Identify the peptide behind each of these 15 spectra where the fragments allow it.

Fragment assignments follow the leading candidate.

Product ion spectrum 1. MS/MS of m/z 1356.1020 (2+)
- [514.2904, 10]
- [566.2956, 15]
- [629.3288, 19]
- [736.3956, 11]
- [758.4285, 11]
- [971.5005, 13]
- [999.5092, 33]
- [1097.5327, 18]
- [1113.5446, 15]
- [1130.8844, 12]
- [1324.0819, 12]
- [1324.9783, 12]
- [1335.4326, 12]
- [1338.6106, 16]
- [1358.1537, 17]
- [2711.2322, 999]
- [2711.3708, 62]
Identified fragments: 514.2904: b5 | 999.5092: b9 | 1113.5446: b10 +N | 971.5005: a9
Sequence: LGLTEDQIENPQSSC[+57.0215]GSC[+57.0215]GLGDAFR 60%

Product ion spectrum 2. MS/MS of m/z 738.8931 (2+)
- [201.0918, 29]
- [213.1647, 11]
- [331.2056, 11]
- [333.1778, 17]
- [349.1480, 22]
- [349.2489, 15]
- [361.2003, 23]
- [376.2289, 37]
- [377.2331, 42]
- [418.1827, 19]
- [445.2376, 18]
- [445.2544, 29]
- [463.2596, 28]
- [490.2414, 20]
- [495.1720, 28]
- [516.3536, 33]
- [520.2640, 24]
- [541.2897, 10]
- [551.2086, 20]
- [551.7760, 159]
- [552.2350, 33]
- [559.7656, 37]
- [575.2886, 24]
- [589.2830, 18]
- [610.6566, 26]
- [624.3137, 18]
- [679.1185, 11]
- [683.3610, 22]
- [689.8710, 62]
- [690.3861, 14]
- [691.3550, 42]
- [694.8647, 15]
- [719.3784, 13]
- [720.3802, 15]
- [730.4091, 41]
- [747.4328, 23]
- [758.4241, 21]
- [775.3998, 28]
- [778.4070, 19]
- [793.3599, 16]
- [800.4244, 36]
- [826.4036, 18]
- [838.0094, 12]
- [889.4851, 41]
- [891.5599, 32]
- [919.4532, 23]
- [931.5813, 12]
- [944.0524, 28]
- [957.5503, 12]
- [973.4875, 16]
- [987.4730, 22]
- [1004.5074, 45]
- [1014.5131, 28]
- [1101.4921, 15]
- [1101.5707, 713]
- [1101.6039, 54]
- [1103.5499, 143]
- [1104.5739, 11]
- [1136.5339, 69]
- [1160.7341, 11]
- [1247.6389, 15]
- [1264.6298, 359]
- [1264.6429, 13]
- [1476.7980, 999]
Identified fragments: 719.3784: y6 | 889.4851: y8 +AV | 445.2376: y8++ | 1004.5074: y9 +D | 1101.5707: y10 +P | 1264.6298: y11 +Y | 213.1647: b2 +VL | 376.2289: b3 +Y | 758.4241: b7 | 800.4244: y7-H2O | 987.4730: y9-NH3 | 624.3137: y11-NH3++
Sequence: VLYPDAVRESAEK 90%

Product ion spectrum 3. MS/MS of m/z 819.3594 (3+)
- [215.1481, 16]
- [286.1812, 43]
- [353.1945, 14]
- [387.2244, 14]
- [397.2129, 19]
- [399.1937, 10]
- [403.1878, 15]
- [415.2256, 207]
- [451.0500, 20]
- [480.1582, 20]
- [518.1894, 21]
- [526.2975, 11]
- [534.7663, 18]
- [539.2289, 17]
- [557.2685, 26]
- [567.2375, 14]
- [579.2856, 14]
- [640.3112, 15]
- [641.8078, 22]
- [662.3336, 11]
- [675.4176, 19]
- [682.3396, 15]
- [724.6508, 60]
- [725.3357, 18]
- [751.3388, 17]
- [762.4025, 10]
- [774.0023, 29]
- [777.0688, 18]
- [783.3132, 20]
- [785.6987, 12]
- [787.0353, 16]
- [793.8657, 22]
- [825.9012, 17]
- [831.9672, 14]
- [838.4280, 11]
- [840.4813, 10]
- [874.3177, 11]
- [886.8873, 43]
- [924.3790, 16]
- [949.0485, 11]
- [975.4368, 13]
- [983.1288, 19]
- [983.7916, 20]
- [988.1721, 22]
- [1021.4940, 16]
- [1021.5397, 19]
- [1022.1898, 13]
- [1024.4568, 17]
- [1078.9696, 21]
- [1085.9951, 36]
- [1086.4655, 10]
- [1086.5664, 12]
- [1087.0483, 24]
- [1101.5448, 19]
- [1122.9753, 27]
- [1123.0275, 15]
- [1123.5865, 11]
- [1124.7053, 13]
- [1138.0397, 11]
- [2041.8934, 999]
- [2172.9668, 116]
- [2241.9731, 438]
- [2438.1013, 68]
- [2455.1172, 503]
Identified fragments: 557.2685: y8++ | 793.8657: y12++ | 886.8873: y13++ +W | 2041.8934: y16 +PGD | 2241.9731: y18 +AE | 286.1812: b3 +TLA | 415.2256: b4 +E | 640.3112: y10-H2O++ | 397.2129: b4-H2O
Sequence: TLAEPGDWEC[+57.0215]PSC[+57.0215]DFVNFRR 90%

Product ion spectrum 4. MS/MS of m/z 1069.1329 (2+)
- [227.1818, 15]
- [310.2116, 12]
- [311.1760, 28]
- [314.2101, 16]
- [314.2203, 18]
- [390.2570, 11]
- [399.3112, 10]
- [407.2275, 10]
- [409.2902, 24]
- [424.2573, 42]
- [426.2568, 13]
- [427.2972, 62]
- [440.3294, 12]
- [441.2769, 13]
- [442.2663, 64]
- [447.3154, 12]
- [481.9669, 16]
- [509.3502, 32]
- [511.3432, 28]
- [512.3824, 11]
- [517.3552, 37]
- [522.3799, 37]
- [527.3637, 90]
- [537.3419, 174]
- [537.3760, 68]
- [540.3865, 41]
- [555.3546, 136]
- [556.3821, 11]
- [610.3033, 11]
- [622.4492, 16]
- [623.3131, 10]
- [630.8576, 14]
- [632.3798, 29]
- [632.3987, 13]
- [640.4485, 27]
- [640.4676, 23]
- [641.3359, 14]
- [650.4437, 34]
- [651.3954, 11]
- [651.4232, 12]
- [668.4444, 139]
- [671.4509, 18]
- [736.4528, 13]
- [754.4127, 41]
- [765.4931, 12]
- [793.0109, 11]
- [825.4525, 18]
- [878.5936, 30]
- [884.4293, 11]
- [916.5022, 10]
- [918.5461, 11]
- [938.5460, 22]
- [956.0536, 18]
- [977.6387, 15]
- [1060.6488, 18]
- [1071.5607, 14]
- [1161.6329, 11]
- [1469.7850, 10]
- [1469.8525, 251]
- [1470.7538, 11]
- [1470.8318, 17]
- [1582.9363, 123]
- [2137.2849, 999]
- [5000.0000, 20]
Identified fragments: 517.3552: y4 | 632.3798: y5 +D | 1469.8525: y13 | 1582.9363: y14 +I | 956.0536: y17++ +QSL | 227.1818: b2 +LL | 442.2663: b4 +QS | 555.3546: b5 +L | 668.4444: b6 +I | 765.4931: b7 +P | 878.5936: b8 +I | 977.6387: b9 +V | 424.2573: b4-H2O | 537.3419: b5-H2O | 651.3954: b6-NH3 | 527.3637: a5 | 640.4485: a6 | 1060.6488: precursor-NH3++ | 2137.2849: precursor | 314.2101: internal SLI
Sequence: LLQSLIPIVDQSVVDKTIR 90%

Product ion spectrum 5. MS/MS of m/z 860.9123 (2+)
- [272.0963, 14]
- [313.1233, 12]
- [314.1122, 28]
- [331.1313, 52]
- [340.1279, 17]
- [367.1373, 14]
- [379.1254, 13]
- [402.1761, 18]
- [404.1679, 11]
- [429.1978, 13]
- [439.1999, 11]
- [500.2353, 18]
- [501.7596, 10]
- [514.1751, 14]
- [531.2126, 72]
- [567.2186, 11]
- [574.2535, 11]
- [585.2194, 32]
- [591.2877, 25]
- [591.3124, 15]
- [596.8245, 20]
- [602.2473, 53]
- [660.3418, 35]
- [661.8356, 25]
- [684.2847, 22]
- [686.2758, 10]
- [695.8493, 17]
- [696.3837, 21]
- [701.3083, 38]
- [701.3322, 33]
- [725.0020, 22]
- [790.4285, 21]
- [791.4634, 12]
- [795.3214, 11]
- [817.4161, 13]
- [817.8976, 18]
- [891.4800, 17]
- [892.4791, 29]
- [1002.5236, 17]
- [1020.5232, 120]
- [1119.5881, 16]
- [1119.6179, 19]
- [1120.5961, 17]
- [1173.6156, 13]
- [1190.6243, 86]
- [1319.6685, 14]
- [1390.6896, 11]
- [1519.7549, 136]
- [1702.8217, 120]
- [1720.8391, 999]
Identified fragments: 591.2877: y4 | 790.4285: y6 +AK | 891.4800: y7 +T | 1020.5232: y8 +E | 1119.5881: y9 +V | 1190.6243: y10 +A | 1319.6685: y11 +E | 660.3418: y11++ | 1390.6896: y12 +A | 695.8493: y12++ | 1519.7549: y13 +E | 817.4161: y14++ +N | 331.1313: b3 +SNE | 531.2126: b5 +AE | 602.2473: b6 +A | 701.3083: b7 +V | 574.2535: y4-NH3 | 1002.5236: y8-H2O | 501.7596: y8-H2O++ | 1173.6156: y10-NH3 | 313.1233: b3-H2O | 514.1751: b5-NH3 | 585.2194: b6-NH3 | 684.2847: b7-NH3 | 1720.8391: precursor | 1120.5961: y9 M+1
Sequence: SNEAEAVETAKEWTR 99%

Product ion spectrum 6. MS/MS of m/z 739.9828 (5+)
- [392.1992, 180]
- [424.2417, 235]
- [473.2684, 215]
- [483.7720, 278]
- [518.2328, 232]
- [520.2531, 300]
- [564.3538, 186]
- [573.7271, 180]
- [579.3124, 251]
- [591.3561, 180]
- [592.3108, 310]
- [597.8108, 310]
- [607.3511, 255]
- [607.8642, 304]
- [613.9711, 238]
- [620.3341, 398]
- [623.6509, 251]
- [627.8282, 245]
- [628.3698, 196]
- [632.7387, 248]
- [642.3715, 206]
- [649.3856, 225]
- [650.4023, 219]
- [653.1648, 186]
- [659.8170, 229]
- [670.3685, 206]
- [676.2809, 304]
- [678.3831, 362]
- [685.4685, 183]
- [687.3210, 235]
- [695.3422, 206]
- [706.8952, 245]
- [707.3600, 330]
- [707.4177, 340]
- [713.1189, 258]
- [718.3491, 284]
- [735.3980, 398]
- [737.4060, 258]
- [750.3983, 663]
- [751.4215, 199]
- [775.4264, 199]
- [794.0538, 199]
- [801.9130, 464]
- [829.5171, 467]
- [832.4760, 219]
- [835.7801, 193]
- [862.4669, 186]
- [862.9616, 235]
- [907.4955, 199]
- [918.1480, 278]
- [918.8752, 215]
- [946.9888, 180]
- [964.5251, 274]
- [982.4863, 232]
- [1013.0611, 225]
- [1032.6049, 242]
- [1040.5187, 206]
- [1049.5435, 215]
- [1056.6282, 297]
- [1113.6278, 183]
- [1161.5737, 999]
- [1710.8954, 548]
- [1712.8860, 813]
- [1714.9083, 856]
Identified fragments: 750.3983: y14++ | 1712.8860: y16 +NV | 735.3980: b6 | 473.2684: b8++ +PI | 1113.6278: b10 +PA | 642.3715: b12++ +VA | 706.8952: b13++ +E | 1049.5435: b19++
Sequence: NRDLHVPIPAVAEM[+15.9949]NPNVNVFVPPRDGFSGPAPR 60%

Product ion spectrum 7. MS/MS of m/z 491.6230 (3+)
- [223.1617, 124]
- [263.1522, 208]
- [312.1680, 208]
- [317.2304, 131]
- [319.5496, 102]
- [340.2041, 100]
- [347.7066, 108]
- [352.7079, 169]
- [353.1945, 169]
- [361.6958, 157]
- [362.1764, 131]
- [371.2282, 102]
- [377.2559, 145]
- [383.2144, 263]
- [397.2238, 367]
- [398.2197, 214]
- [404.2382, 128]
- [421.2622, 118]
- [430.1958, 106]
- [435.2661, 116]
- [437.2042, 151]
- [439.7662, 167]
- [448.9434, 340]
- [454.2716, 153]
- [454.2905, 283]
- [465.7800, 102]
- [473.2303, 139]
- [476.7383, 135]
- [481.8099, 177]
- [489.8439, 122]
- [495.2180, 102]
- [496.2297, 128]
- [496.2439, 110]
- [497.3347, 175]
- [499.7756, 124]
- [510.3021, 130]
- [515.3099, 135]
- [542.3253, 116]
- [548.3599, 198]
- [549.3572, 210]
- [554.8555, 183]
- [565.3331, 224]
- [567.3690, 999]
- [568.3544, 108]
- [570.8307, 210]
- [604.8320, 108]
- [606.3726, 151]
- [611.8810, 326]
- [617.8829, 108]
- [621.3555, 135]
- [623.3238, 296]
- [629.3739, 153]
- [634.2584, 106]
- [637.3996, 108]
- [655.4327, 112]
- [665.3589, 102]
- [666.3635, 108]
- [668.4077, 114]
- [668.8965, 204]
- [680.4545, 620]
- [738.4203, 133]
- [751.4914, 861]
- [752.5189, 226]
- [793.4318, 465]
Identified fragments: 454.2716: y4 | 567.3690: y5 +L | 680.4545: y6 +L | 751.4914: y7 +A | 668.4077: y12++ | 495.2180: b4 | 623.3238: b5 +K | 312.1680: b5++ | 361.6958: b6++ +V | 793.4318: b7 +A | 397.2238: b7++ | 510.3021: b9++ +LL | 223.1617: a2 | 421.2622: internal LHLG
Sequence: HLDEKVALLHLGK 99%

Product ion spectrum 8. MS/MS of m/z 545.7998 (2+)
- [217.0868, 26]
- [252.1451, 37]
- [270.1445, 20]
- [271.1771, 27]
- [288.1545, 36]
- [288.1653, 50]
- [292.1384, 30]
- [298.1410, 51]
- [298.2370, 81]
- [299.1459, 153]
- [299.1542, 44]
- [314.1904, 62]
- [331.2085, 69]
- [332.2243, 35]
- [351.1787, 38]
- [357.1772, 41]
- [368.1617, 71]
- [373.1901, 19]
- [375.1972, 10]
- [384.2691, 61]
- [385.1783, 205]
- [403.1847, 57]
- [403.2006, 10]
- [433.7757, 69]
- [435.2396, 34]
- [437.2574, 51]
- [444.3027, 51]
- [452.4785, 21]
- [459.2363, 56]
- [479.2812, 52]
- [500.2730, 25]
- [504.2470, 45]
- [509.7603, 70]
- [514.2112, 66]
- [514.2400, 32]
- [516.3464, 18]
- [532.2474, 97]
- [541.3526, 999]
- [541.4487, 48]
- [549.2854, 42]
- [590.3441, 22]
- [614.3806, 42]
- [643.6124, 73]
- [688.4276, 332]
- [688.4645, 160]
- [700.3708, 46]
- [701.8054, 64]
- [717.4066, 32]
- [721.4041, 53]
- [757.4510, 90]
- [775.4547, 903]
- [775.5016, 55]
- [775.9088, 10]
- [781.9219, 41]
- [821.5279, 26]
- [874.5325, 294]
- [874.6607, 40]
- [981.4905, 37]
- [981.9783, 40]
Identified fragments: 331.2085: y3 +VGR | 444.3027: y4 +L | 541.3526: y5 +P | 271.1771: y5++ | 688.4276: y6 +F | 775.4547: y7 +S | 874.5325: y8 +V | 217.0868: b2 +DT | 403.1847: b4 +VS | 314.1904: y3-NH3 | 757.4510: y7-H2O | 479.2812: y9-H2O++ | 298.1410: b3-H2O | 385.1783: b4-H2O | 532.2474: b5-H2O | 288.1545: a3
Sequence: DTVSFPLVGR 90%

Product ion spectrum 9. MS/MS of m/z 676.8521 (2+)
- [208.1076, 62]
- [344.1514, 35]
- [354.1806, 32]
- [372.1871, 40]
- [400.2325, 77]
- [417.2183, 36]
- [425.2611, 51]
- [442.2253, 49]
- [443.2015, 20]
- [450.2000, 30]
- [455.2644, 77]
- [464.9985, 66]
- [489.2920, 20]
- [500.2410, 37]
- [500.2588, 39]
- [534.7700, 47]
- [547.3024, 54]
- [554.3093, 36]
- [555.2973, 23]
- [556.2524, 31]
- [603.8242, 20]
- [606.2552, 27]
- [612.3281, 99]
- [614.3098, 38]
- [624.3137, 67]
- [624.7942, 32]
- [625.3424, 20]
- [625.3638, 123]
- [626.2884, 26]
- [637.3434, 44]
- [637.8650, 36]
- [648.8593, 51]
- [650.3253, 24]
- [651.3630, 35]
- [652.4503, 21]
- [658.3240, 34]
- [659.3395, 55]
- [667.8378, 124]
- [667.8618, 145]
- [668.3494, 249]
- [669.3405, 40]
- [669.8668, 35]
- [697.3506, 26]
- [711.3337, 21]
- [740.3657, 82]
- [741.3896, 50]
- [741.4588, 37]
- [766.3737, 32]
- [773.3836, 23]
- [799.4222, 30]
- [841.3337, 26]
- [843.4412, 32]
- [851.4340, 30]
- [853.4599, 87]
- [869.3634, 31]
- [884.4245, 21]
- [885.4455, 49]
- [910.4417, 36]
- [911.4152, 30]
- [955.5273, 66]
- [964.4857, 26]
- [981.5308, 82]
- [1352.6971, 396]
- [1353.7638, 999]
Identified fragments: 425.2611: y3 +IHR | 554.3093: y4 +E | 625.3424: y5 +A | 740.3657: y6 +D | 853.4599: y7 +L | 981.5308: y8 +Q | 555.2973: y9++ +K | 612.3281: y10++ +N | 372.1871: b3 +ENK | 500.2410: b4 +Q | 964.4857: y8-NH3 | 603.8242: y10-NH3++ | 354.1806: b3-H2O | 711.3337: b6-NH3 | 910.4417: b8-H2O | 911.4152: b8-NH3 | 667.8378: precursor-H2O++ | 668.3494: precursor-NH3++ | 1352.6971: precursor
Sequence: ENKQLDAEIHR 99%

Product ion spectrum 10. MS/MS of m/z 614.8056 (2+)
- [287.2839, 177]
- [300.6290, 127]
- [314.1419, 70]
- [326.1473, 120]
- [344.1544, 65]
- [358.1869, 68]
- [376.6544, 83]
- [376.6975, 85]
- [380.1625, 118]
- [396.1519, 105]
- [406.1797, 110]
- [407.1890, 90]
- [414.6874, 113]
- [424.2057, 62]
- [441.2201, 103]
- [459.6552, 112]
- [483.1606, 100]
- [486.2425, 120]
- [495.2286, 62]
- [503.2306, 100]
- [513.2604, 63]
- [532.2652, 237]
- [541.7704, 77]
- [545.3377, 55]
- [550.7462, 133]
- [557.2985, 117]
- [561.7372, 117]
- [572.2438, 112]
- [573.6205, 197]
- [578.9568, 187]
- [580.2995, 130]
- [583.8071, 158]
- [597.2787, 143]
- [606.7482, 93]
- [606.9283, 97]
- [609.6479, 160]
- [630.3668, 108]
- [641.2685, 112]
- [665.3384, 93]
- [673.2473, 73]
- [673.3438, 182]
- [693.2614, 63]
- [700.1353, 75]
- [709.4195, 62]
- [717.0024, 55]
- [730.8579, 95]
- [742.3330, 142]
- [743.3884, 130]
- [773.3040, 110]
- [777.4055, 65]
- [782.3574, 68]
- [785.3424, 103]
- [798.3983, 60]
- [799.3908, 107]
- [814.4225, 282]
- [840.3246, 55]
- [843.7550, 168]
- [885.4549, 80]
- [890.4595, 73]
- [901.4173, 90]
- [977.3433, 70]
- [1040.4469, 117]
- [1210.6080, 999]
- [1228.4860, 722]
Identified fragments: 743.3884: y8 | 814.4225: y9 +A | 885.4549: y10 +A | 344.1544: b4 | 513.2604: y12-H2O++ | 541.7704: y13-H2O++ | 326.1473: b4-H2O | 782.3574: b10-NH3
Sequence: QGASAAAGNATPGR 60%

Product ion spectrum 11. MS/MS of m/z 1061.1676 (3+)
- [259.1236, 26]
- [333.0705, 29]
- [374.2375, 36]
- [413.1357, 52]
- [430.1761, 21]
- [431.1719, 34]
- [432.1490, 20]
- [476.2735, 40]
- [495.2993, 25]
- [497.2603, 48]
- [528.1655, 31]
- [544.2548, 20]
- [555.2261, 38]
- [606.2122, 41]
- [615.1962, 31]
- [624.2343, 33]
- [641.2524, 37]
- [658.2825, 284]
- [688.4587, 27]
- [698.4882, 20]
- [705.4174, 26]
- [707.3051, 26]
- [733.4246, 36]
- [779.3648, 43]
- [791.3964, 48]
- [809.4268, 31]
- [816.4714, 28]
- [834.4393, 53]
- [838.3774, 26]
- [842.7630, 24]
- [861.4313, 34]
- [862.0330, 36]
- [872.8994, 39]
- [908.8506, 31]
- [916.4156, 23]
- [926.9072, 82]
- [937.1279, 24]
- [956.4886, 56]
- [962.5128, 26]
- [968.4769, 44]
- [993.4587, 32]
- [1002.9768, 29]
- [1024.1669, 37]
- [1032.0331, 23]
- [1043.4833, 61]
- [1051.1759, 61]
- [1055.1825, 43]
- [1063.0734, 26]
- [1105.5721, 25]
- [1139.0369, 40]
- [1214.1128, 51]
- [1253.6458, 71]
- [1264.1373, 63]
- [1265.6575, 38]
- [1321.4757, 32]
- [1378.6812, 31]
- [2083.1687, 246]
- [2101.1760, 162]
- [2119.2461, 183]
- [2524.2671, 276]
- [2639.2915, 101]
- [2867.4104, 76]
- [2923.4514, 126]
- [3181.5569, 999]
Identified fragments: 705.4174: y6 | 1214.1128: y22++ | 2524.2671: y23 +P | 2639.2915: y24 +D | 2867.4104: y26 +DL | 658.2825: b6 | 1253.6458: y23-H2O++ | 413.1357: b4-NH3 | 641.2524: b6-NH3 | 1055.1825: precursor-H2O+++ | 3181.5569: precursor
Sequence: NAEDLDPSMFEGVTHVIC[+57.0215]TTGTTAFPSKR 60%

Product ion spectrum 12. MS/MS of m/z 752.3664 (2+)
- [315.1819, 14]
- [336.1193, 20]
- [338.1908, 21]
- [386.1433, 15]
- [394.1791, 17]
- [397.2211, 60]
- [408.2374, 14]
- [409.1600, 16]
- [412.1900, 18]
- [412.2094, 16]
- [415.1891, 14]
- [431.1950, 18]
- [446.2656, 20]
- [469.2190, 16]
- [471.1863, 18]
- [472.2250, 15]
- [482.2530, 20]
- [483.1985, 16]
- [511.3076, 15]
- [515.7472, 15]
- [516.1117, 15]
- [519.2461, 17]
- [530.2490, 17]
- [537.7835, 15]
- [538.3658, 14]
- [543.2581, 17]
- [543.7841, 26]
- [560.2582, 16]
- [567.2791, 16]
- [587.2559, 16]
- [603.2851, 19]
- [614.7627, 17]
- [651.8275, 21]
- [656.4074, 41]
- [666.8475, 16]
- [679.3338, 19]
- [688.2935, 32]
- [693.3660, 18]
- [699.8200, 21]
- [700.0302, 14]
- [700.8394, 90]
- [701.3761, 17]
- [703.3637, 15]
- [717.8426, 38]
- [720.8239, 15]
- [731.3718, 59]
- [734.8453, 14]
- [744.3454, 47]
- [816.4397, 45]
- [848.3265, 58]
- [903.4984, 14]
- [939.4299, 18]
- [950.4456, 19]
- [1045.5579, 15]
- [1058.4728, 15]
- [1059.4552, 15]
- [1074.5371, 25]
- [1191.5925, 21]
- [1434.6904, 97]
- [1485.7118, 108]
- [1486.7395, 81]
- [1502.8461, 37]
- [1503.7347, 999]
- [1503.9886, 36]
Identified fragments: 446.2656: y4 | 656.4074: y6 +PI | 816.4397: y7 +C[+57.0215] | 1074.5371: y10 +GNS | 688.2935: b8 | 848.3265: b9 +C[+57.0215] | 1058.4728: b11 +PI | 412.1900: b5-H2O | 1503.7347: precursor
Sequence: TPGSSGNSC[+57.0215]PIDALK 90%

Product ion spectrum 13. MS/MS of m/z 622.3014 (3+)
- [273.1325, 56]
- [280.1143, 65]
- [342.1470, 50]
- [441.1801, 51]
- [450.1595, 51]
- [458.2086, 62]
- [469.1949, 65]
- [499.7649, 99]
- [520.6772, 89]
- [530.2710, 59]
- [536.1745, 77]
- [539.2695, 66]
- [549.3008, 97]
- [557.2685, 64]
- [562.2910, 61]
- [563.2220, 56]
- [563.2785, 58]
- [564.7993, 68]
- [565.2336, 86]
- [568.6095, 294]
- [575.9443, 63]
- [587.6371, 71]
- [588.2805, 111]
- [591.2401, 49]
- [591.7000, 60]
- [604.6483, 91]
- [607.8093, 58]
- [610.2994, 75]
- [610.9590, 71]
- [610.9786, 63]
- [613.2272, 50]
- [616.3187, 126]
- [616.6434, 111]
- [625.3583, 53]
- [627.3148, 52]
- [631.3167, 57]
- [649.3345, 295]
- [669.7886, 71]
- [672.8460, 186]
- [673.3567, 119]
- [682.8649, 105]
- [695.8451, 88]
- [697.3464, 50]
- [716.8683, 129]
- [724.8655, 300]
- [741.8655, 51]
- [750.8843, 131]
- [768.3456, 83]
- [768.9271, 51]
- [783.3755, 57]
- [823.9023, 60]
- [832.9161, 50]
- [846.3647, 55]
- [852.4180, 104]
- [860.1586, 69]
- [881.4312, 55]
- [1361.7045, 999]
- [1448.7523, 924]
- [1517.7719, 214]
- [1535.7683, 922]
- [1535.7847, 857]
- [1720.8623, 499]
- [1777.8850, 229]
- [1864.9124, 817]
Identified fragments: 649.3345: y6 | 1361.7045: y13 | 1448.7523: y14 +S | 724.8655: y14++ | 1535.7683: y15 +S | 1720.8623: y17 +GQ | 1777.8850: y18 +G | 631.3167: y6-H2O | 672.8460: y13-NH3++ | 1517.7719: y15-H2O | 823.9023: y16-NH3++ | 852.4180: y17-NH3++ | 616.6434: precursor-NH3+++ | 1864.9124: precursor
Sequence: SGGQSSGGNNNKKPFNSGK 90%

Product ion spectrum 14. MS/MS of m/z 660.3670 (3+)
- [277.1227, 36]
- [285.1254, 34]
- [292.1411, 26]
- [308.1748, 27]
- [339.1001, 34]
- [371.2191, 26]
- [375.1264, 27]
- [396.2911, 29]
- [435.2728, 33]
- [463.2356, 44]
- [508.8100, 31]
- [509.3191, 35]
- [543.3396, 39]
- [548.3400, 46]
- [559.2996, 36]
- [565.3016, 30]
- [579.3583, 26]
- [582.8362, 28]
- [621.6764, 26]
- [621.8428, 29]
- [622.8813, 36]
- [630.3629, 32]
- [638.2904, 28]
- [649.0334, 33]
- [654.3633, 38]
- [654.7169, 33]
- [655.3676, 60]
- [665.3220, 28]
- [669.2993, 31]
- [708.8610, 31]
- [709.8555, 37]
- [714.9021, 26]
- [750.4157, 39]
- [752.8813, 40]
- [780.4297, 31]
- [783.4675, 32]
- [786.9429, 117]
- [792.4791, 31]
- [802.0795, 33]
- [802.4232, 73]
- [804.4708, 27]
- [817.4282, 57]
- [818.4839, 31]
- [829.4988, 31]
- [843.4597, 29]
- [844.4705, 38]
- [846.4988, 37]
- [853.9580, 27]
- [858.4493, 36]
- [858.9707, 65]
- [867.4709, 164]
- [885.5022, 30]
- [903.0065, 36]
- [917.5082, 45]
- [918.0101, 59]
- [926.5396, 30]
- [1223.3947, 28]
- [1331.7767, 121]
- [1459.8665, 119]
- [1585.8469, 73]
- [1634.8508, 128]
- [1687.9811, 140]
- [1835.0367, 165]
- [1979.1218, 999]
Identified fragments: 508.8100: y9++ | 1331.7767: y12 +SEV | 1459.8665: y13 +K | 1687.9811: y15 +LD | 844.4705: y15++ | 1835.0367: y16 +F | 918.0101: y16++ | 1634.8508: b15 | 867.4709: b16++ +V | 708.8610: b13-H2O++ | 858.4493: b16-H2O++ | 654.3633: precursor-H2O+++
Sequence: GSFLDKSEVTDRVLSVVK 90%

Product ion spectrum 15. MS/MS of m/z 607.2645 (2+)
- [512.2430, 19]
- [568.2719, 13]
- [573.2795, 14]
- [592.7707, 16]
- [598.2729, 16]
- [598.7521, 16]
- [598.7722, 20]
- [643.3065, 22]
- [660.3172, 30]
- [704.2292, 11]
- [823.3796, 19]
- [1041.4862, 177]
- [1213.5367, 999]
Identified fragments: 1041.4862: y9 | 573.2795: y5-NH3 | 660.3172: y6-NH3 | 823.3796: y7-NH3 | 512.2430: y9-H2O++ | 598.7521: precursor-NH3++
Sequence: GDSNYSDRGSR 60%

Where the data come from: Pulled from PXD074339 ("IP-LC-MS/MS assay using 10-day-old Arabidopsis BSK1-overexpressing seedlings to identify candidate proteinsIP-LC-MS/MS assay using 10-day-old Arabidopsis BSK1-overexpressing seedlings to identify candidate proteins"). Sample origin: Arabidopsis thaliana. Conditions of this sample: material: seedlings; time: 10 days; extract: anti-GFP immunoprecipitation. Peptides were generated by digestion with trypsin. Spectra from timsTOF Pro, fragmentation method CID.